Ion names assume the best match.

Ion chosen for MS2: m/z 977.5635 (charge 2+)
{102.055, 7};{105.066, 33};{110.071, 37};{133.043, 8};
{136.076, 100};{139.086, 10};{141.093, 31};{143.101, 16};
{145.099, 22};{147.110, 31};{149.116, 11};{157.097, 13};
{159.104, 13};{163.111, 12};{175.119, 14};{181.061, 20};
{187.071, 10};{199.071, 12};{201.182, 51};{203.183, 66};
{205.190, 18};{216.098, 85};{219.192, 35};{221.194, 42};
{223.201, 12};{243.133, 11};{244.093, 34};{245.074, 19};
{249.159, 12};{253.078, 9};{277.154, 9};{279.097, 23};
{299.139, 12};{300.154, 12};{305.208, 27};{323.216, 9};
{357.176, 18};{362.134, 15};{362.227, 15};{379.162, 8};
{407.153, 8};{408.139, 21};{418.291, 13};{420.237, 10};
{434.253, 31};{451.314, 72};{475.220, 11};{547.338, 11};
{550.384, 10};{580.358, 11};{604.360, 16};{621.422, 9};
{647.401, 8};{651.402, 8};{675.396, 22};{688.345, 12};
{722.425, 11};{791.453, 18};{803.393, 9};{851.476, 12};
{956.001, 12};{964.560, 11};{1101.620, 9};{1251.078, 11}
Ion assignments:
| m/z | ion |
|---|---|
| 451.314 | y(1) |
| 550.384 | y(2) |
| 621.422 | y(3) |
| 434.253 | b(1) |
| 547.338 | b(2) |
| 604.360 | b(3) |
| 675.396 | b(4) |
| 647.401 | a(4) |
| 102.055 | immonium E |
Candidate: [iTRAQ8plex]-ELGAPEDAFVAVK[iTRAQ8plex], 0.90
Formula: C75[13C]14H144N20[15N]2O26
Calculated mass: 1953.1033 Da
Error: +4.7 ppm
Neutral mass: 1953.112 Da

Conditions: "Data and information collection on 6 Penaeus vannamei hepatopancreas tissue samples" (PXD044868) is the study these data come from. Taxon: Penaeus vannamei. Sample conditions: material: hepatopancreas; treatment: white spot syndrome virus infection; time: 12 h post infection. Proteolysis: trypsin. The instrument was Q Exactive HF.